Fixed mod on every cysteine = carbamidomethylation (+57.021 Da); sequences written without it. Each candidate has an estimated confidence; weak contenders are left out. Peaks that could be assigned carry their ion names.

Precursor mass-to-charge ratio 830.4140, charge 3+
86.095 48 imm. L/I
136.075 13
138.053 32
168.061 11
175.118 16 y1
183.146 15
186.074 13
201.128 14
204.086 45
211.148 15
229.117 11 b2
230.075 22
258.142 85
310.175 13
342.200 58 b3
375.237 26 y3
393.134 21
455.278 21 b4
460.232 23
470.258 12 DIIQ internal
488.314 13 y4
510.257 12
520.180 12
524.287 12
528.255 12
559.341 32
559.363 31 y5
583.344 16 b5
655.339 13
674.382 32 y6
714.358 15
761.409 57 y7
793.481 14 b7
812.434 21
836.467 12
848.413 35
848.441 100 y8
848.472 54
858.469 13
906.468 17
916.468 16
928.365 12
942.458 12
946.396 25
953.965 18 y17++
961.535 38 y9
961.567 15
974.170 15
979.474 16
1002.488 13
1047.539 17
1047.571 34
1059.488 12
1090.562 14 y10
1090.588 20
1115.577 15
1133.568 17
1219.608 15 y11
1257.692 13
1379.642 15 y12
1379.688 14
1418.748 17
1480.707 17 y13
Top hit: LDIIQPLSETCEEISSDALTVR
Certainty: firm
Chemical formula: C105H177N27O40S
Precursor error: -6.6 ppm
Cleavages seen: 17 of 21
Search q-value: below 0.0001
Protein: Vacuolar protein sorting-associated protein 41 homolog (VPS41, P49754)
Species: Homo sapiens
Precursor neutral mass: 2488.220 Da
Order not shown by the fragments: L1-D2, P6-L7, S8-E9, T20-V21

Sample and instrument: Sampled organism(s): Homo sapiens. Proteins were digested with trypsin. Spectra were acquired on TripleTOF 5600.